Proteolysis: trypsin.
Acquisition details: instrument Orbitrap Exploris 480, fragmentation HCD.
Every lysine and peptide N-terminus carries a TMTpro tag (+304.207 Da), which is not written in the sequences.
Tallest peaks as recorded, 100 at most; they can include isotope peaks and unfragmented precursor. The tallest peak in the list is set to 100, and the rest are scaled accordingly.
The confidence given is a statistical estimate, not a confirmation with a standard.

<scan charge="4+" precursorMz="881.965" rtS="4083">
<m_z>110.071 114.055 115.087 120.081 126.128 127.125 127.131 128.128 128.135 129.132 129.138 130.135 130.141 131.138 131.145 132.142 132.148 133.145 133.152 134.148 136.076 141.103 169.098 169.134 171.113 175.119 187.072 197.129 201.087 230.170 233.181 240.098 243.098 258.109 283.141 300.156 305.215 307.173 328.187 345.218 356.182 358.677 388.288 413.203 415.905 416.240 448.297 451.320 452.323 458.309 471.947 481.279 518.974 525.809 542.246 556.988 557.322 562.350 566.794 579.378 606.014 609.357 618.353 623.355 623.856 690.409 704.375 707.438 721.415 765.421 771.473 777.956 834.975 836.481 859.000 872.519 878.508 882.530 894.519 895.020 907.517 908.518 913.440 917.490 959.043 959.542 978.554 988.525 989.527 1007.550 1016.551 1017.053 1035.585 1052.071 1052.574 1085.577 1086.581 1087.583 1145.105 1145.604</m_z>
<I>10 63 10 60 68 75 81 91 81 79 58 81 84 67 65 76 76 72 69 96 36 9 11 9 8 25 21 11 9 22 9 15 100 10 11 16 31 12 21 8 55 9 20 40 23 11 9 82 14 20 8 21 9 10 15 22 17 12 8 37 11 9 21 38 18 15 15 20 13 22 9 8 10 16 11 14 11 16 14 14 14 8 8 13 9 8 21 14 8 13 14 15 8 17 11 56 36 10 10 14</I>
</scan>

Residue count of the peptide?
Peptide length = 26 residues.

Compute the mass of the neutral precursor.
3523.831 Da [(m/z − 1.00728) × 4].

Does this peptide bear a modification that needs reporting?
No.

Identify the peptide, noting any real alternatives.
1. GHNCPKPVLNFYEANFPANVMDVIAR | confident

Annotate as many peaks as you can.
110.07 is H immonium; 120.08 is F immonium; 126.13 is tag reporter; 127.13 is tag reporter; 127.13 is tag reporter; 128.13 is tag reporter; 128.14 is tag reporter; 129.13 is tag reporter; 129.14 is tag reporter; 130.14 is tag reporter; 130.14 is tag reporter; 131.14 is tag reporter; 131.15 is tag reporter; 132.14 is tag reporter; 132.15 is tag reporter; 133.15 is tag reporter; 133.15 is tag reporter; 134.15 is tag reporter; 136.08 is Y immonium; 175.12 is y1; 283.14 is int PAN; 305.22 is intact tag; 307.17 is b3^2; 328.19 is int DVI; 358.68 is b4^2; 415.91 is b6^3; 416.24 is b6^3 13C; 458.31 is y4; 481.28 is b8^3; 518.97 is b9^3; 556.99 is b10^3; 557.32 is b10^3 13C; 606.01 is b11^3; 623.36 is b6^2; 623.86 is b6^2 13C; 704.38 is y6; 721.42 is b8^2; 777.96 is b9^2; 834.98 is b10^2; 917.49 is y8; 988.53 is y9; 989.53 is y9 13C; 1085.58 is y10; 1086.58 is y10 13C; 1087.58 is y10 13C2

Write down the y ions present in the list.
y1, y4, y6, y8, y9 and y10.